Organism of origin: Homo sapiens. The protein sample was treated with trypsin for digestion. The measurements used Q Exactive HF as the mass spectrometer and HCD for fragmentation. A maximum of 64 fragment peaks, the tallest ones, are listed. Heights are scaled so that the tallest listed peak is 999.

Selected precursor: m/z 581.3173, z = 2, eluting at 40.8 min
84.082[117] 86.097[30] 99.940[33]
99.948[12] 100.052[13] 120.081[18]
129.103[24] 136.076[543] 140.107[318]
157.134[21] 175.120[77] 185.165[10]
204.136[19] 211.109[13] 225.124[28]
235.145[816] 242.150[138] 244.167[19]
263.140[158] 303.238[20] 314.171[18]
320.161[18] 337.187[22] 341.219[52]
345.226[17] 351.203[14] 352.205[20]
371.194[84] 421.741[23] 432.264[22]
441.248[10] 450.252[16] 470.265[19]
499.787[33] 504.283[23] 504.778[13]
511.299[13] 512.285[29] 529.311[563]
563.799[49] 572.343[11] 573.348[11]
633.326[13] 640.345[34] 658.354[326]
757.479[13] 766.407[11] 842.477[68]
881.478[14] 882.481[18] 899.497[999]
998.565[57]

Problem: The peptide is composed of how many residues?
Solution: Peptide length = 10 residues.

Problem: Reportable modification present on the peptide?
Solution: Yes, it is modified: propionylation on K4.

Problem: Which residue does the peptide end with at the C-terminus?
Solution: R = arginine.

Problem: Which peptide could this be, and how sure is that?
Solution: YVGK(prop)EPSGLR
Estimated probability: 0.90

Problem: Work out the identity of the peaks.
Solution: 899.50 y8 | 235.15 a2 | 529.31 y5 | 136.08 Y immonium | 658.35 y6 | 263.14 b2 | 242.15 internal GK(prop) | 371.19 internal GK(prop)E | 175.12 y1 | 842.48 y7 | 998.57 y9 | 341.22 internal VGK(prop) | 640.35 y6-H2O | 499.79 y9++ | 86.10 L/I immonium | 512.29 y5-NH3 | 421.74 y7++ | 504.28 b4 | 470.27 internal VGK(prop)E | 320.16 b3 | 314.17 internal K(prop)E | 345.23 y3 | 450.25 y8++ | 881.48 y8-H2O | 511.30 y5-H2O | 633.33 b5 | 441.25 y8-H2O++

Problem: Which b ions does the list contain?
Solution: b2, b3, b4 and b5.

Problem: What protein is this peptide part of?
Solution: Glutaminase kidney isoform, mitochondrial (GLS, O94925), residues 308 to 317.

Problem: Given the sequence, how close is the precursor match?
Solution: +0.9 ppm, based on a calculated m/z of 581.3168.

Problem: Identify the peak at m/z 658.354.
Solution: The ion y6 gives the peak at m/z 658.354; it corresponds to the last 6 residues (EPSGLR), charge 1+.